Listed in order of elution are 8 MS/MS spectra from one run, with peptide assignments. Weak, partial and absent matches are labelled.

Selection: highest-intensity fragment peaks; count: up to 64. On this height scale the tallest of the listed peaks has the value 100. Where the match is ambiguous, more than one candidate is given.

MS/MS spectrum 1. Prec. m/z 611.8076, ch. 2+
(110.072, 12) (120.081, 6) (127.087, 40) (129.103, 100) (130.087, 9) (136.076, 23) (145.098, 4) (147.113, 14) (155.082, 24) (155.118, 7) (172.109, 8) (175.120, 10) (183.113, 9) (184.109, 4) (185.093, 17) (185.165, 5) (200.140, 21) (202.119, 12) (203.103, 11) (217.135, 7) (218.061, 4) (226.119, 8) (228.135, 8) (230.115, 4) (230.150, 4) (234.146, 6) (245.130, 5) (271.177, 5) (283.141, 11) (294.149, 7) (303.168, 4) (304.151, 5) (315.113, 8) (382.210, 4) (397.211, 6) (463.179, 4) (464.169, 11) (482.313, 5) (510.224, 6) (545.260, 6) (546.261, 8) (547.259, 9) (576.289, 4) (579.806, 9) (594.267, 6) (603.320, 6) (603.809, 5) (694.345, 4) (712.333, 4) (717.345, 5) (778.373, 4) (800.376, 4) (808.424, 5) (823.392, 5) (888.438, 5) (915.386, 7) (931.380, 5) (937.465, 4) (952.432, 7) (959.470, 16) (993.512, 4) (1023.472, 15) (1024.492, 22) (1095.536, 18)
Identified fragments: no ion series assigned
Putative peptide: unidentified

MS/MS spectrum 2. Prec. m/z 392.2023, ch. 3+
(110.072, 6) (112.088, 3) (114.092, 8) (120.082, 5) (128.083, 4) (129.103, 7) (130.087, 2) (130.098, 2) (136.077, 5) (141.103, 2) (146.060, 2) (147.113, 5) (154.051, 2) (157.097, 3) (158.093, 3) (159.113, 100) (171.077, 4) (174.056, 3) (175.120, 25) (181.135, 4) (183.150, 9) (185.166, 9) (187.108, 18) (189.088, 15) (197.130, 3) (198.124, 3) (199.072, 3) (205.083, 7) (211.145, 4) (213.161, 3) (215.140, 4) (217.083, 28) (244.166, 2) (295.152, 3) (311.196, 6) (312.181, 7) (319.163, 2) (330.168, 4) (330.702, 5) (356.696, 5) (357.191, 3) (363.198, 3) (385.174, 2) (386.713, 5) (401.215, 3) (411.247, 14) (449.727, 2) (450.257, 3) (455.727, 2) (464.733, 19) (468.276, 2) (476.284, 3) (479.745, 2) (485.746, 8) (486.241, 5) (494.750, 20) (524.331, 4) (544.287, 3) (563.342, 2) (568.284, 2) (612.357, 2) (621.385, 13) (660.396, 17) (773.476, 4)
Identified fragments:
immonium H: 110.072
immonium R-NH3: 112.088
y(1)-NH3: 158.093
a(2): 159.113
y(1): 175.120
int. LP-CO: 183.150
int. IV-CO: 185.166
b(2): 187.108
int. LP: 211.145
int. IV: 213.161
y(2)-NH3: 295.152
y(5)++: 311.196
y(2): 312.181
y(8)+++: 330.168
y(3): 411.247
y(8)-H2O++: 485.746
y(8)-NH3++: 486.241
y(8)++: 494.750
y(4): 524.331
y(9)++: 544.287
y(5): 621.385
Putative peptide: SVSELPIVHR and a calcium ion in place of two protons (+37.947 Da), position not fixed by the fragments 90%

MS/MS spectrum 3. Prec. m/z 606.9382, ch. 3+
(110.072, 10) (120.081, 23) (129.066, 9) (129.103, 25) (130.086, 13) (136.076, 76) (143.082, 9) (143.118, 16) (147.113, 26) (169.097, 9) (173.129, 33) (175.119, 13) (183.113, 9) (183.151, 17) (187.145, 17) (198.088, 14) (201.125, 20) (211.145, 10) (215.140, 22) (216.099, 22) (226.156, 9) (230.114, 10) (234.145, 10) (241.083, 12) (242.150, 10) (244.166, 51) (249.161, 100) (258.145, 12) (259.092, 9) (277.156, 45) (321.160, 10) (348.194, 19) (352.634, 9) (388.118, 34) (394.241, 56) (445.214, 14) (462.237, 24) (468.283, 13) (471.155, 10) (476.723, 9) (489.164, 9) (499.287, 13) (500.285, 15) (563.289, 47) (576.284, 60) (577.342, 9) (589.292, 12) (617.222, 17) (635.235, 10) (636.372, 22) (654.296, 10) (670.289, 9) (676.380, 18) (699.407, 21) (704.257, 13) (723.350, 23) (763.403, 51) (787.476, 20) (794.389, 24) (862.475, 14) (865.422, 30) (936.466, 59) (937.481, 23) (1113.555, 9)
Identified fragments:
y(1)-H2O: 129.103
y(1)-NH3: 130.086
y(1): 147.113
b(2)-H2O: 241.083
b(2): 259.092
b(3)-H2O: 388.118
y(8)-NH3++: 476.723
b(4)-H2O: 489.164
b(5)-H2O: 617.222
b(5): 635.235
y(5): 670.289
b(6)-H2O: 704.257
Putative peptide: EEM[Oxidation]TQSQVSITC[Carbamidomethyl]M[Dioxidation]VK 40%

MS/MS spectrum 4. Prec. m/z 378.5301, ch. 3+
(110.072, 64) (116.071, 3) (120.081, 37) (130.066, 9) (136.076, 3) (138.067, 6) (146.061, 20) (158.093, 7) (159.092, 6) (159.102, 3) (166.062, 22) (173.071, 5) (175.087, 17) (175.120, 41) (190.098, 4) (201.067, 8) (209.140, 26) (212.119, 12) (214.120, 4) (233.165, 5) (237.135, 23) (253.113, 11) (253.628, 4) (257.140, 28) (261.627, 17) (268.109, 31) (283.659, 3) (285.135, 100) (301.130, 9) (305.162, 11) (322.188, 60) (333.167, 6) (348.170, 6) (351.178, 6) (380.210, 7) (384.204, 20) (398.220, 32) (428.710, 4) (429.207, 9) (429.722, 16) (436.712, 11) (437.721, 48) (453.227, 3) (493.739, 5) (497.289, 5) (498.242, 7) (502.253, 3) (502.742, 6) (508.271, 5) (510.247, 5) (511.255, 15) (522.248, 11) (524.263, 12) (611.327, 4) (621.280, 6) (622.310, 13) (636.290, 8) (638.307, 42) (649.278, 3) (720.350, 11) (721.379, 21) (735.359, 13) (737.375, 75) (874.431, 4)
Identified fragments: no ion series assigned
Putative peptide: none found

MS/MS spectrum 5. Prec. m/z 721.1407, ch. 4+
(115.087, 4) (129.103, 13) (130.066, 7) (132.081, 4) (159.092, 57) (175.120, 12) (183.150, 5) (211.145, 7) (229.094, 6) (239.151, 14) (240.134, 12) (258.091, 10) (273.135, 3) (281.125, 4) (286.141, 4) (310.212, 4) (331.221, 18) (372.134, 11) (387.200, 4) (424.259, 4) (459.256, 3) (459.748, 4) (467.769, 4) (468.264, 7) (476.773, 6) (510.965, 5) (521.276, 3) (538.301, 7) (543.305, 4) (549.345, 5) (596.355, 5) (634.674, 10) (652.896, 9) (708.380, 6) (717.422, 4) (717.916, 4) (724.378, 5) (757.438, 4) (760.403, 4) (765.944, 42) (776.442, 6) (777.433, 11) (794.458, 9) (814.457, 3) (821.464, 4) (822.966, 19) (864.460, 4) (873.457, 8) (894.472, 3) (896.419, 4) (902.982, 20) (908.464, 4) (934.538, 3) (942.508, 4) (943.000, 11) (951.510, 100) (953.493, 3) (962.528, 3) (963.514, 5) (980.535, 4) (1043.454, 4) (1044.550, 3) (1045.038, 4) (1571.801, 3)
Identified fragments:
immonium W: 159.092
y(1): 175.120
int. PL-CO: 183.150
int. PL: 211.145
int. NN: 229.094
b(2)-H2O: 239.151
b(2)-NH3: 240.134
int. PC[Carbamidomethyl]: 258.091
int. PLV: 310.212
y(2): 331.221
int. PC[Carbamidomethyl]N: 372.134
int. PLVN: 424.259
y(13)+++: 510.965
int. PLVNN: 538.301
y(4): 543.305
b(5)-NH3: 549.345
y(10)++: 596.355
y(16)+++: 634.674
y(11)++: 652.896
y(12)++: 717.422
int. PLVNNW: 724.378
y(13)-NH3++: 757.438
y(13)++: 765.944
b(7)-H2O: 776.442
b(7)-NH3: 777.433
b(7): 794.458
y(14)-NH3++: 814.457
y(14)++: 822.966
y(15)-NH3++: 894.472
y(15)++: 902.982
y(16)-H2O++: 942.508
y(16)-NH3++: 943.000
y(16)++: 951.510
b(8)-H2O: 962.528
b(8)-NH3: 963.514
b(8): 980.535
y(17)++: 1044.550
Putative peptide: QKPLVNNWPC[Carbamidomethyl]NPELTLIAHLPDRR 99%
Mods: carbamidomethylation on C10
Intensity explained: 79%
Cleavages seen: 11 of 23
Peptide ends: one end was not made by the enzyme
Order taken from the database: Q1-N7, T15-L20, P21-D22

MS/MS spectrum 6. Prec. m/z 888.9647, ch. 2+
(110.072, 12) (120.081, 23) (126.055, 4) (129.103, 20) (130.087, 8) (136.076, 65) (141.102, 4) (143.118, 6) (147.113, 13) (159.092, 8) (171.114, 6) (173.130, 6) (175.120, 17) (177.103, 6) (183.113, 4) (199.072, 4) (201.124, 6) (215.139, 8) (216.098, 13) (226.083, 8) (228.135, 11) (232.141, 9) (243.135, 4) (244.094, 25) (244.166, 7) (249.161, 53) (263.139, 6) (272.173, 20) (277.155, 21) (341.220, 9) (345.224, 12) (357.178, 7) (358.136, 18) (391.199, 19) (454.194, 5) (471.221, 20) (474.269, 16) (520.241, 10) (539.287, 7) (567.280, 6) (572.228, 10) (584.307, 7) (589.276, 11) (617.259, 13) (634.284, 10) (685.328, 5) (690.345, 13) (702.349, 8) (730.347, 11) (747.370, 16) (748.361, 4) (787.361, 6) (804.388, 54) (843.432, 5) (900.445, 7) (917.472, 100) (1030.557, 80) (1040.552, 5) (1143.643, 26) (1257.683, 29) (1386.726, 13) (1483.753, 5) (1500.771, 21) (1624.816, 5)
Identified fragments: no ion series assigned
Putative peptide: no peptide assigned

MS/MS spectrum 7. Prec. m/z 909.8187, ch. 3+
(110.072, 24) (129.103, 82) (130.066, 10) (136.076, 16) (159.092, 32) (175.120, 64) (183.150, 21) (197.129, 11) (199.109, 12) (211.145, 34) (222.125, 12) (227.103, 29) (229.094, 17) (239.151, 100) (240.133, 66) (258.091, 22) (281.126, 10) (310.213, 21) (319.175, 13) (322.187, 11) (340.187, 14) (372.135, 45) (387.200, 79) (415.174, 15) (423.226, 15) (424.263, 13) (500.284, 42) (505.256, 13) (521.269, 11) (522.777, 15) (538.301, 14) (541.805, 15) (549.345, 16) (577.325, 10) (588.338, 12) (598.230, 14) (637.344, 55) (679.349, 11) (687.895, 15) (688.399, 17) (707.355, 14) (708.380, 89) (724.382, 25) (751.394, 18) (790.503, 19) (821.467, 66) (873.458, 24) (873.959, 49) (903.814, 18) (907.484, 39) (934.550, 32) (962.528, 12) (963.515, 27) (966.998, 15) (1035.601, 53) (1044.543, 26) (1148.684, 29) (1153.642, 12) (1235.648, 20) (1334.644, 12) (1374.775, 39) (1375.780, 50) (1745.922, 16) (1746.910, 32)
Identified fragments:
immonium H: 110.072
immonium Y: 136.076
immonium W: 159.092
y(1): 175.120
y(5): 505.256
y(10)++: 522.777
b(10)++: 541.805
b(11)++: 577.325
y(7): 751.394
b(8): 790.503
p-H2O+++: 903.814
y(9): 907.484
y(10): 1044.543
b(11): 1153.642
Putative peptide: RPAGVPLVYEALSW[Oxidation]QHGVFVGAAMR 35%

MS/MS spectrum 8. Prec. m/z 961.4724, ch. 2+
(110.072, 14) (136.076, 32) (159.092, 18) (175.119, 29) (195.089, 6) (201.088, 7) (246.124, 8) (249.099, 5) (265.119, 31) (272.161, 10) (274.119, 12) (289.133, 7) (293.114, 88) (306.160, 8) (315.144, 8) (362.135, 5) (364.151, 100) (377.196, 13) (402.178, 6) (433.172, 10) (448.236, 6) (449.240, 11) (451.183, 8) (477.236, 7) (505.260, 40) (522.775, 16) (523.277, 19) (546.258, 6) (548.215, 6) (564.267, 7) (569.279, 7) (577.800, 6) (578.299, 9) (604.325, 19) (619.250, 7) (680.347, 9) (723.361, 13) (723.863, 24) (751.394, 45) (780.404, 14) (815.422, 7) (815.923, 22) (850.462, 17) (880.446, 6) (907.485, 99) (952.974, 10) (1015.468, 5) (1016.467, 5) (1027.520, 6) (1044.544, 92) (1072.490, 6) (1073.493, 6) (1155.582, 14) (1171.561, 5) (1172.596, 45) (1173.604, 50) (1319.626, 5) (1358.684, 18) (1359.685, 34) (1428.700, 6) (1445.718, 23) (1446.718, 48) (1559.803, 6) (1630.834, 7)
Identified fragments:
immonium H: 110.072
immonium Y: 136.076
immonium W: 159.092
y(1): 175.119
int. HG: 195.089
int. EA: 201.088
int. SW-CO: 246.124
a(2): 265.119
int. ALS: 272.161
int. SW: 274.119
y(2)-NH3: 289.133
b(2): 293.114
y(2): 306.160
int. WQ: 315.144
b(3): 364.151
y(3): 377.196
int. SWQ: 402.178
y(4): 448.236
a(4): 449.240
b(4): 477.236
y(5): 505.260
y(10)++: 522.775
y(10)++ M+1: 523.277
b(5)-H2O: 546.258
b(5): 564.267
y(6): 604.325
y(13)++: 723.361
y(7): 751.394
y(15)++: 815.422
y(8): 850.462
y(9): 907.485
b(8): 1015.468
b(8) M+1: 1016.467
y(10)-NH3: 1027.520
y(10): 1044.544
b(9): 1072.490
b(9) M+1: 1073.493
y(11)-NH3: 1155.582
b(10): 1171.561
y(11): 1172.596
y(11) M+1: 1173.604
y(12): 1358.684
y(13)-NH3: 1428.700
y(13): 1445.718
Putative peptide: YEALSWQHGVFVGAAMR 99%
Mods: none
Intensity explained: 80%
Cleavages seen: 15 of 16
Peptide ends: one end was not made by the enzyme
Order taken from the database: Y1-E2

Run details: The specimen is from Homo sapiens. Protease for the digest: trypsin. Instrument: Q Exactive, HCD.